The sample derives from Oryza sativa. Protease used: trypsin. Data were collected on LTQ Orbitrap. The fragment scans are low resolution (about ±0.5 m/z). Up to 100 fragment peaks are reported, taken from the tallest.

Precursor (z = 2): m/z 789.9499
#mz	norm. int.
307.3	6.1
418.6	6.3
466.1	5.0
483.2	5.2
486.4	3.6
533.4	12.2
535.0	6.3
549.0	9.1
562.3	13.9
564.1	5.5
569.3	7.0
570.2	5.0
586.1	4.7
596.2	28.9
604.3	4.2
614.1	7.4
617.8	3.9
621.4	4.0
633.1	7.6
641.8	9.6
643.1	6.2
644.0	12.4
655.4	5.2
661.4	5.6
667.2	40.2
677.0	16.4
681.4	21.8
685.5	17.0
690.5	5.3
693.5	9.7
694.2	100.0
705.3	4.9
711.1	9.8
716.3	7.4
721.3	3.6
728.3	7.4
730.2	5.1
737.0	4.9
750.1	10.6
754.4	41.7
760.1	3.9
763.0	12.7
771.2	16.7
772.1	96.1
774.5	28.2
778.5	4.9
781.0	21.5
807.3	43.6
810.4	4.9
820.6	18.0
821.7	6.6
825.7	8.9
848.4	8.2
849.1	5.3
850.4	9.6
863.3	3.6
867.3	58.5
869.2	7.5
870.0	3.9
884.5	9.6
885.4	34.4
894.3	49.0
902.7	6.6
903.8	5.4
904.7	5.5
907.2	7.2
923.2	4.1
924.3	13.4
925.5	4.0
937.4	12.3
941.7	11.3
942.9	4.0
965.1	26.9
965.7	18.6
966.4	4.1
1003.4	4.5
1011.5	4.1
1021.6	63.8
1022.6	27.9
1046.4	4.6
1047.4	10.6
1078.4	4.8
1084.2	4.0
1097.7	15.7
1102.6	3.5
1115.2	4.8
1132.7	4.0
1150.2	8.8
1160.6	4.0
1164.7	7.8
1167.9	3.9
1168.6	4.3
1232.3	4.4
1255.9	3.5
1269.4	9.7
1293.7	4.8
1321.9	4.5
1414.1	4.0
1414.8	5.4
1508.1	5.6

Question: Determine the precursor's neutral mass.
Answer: The value is 1577.885 Da, the product of (m/z − 1.00728) and 2.

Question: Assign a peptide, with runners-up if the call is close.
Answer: GLSAATLASLPSVTYK, probability 0.99

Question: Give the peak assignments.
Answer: 694.2 y6; 807.3 y7 +L; 894.3 y8 +S; 1078.4 y10 +LA; 614.1 b7; 685.5 b8 +A; 772.1 b9 +S; 885.4 b10 +L; 1168.6 b13 +PSV; 1269.4 b14 +T; 596.2 b7-H2O; 667.2 b8-H2O; 754.4 b9-H2O; 867.3 b10-H2O; 586.1 a7; 781.0 p-H2O(2+)

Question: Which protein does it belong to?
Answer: Os09g0535100 protein (Os09g0535100, Q69JZ9), residues 246 to 261 (shared; other genes: 1).

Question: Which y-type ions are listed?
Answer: y6, y7, y8 and y10.